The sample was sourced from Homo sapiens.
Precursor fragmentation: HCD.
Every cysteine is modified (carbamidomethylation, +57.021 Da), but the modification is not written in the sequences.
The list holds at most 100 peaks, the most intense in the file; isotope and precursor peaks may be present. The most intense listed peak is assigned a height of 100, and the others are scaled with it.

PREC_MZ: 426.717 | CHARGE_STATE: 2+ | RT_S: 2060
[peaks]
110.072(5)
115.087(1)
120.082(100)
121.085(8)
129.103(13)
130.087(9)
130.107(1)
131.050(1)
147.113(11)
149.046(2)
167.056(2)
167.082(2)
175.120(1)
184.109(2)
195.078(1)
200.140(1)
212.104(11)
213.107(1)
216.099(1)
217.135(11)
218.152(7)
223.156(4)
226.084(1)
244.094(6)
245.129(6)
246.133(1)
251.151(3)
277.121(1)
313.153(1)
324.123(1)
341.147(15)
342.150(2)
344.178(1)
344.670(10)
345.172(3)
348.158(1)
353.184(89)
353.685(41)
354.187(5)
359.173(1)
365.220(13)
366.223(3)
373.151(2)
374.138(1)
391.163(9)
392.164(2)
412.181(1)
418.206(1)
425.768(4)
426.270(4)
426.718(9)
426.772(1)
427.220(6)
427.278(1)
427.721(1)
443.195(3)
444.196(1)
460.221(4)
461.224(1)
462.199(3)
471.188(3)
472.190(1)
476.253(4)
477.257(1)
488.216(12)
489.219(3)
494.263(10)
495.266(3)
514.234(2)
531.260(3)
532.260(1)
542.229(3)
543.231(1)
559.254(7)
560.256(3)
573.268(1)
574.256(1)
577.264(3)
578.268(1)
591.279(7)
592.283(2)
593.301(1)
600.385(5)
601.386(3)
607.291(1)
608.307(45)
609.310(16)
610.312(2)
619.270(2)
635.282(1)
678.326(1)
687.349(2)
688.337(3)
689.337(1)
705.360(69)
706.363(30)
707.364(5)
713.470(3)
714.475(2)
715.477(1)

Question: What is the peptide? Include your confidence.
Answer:
- FPNEFAK 99%

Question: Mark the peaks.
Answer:
- imm(F), 120.082
- imm(F) 13C, 121.085
- y1-H2O, 129.103
- y1-NH3, 130.087
- y1-H2O 13C, 130.107
- y1, 147.113
- int PN-CO, 184.109
- y2-H2O, 200.140
- int PN, 212.104
- int PN 13C, 213.107
- int NE-CO, 216.099
- a2, 217.135
- y2, 218.152
- int NE-H2O, 226.084
- int NE, 244.094
- b2, 245.129
- b2 13C, 246.133
- int EF, 277.121
- int PNE, 341.147
- int PNE 13C, 342.150
- y6-H2O^2+, 344.178
- y6-NH3^2+, 344.670
- y6-NH3^2+ 13C, 345.172
- int EFA, 348.158
- y6^2+, 353.184
- y6^2+ 13C, 353.685
- y6^2+ 13C2, 354.187
- b3, 359.173
- y3, 365.220
- y3 13C, 366.223
- int NEF-H2O, 373.151
- int NEF, 391.163
- int NEF 13C, 392.164
- precursor-NH3^2+, 418.206
- precursor^2+, 426.718
- precursor^2+ 13C, 427.220
- precursor^2+ 13C2, 427.721
- a4, 460.221
- a4 13C, 461.224
- int NEFA, 462.199
- b4-NH3, 471.188
- b4-NH3 13C, 472.190
- y4-H2O, 476.253
- y4-H2O 13C, 477.257
- b4, 488.216
- b4 13C, 489.219
- y4, 494.263
- y4 13C, 495.266
- int PNEFA, 559.254
- int PNEFA 13C, 560.256
- y5-NH3, 591.279
- y5-NH3 13C, 592.283
- a5, 607.291
- y5, 608.307
- y5 13C, 609.310
- y5 13C2, 610.312
- b5, 635.282
- y6-H2O, 687.349
- y6-NH3, 688.337
- y6-NH3 13C, 689.337
- y6, 705.360
- y6 13C, 706.363
- y6 13C2, 707.364